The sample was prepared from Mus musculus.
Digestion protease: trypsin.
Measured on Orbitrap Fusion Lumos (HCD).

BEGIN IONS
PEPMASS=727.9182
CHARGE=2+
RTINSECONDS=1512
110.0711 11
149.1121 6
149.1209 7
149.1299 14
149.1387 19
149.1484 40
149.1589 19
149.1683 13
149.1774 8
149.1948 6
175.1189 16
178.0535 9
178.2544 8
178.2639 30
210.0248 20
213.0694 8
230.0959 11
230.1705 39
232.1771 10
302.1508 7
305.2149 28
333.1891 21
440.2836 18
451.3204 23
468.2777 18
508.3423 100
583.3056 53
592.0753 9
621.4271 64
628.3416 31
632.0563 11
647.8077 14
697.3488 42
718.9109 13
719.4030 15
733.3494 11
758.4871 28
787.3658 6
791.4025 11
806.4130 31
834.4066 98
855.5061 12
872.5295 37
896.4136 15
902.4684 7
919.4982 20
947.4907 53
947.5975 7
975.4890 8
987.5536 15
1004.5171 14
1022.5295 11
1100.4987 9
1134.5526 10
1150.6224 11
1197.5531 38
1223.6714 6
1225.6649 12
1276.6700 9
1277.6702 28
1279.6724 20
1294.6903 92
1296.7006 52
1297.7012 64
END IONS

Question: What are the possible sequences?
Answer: {"[TMTpro]-YDNHLGK[TMTpro]": "99%"}

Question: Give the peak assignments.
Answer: {"immonium H": 110.0711, "tag ion": 305.2149, "a1": 440.2836, "y1": 451.3204, "b1": 468.2777, "y2": 508.3423, "b2": 583.3056, "y3": 621.4271, "b3": 697.3488, "precursor-H2O++": 718.9109, "precursor-NH3++": 719.4030, "y4": 758.4871, "a4": 806.4130, "b4": 834.4066, "y5-NH3": 855.5061, "y5": 872.5295, "a5": 919.4982, "b5": 947.4907, "y6": 987.5536, "b6": 1004.5171}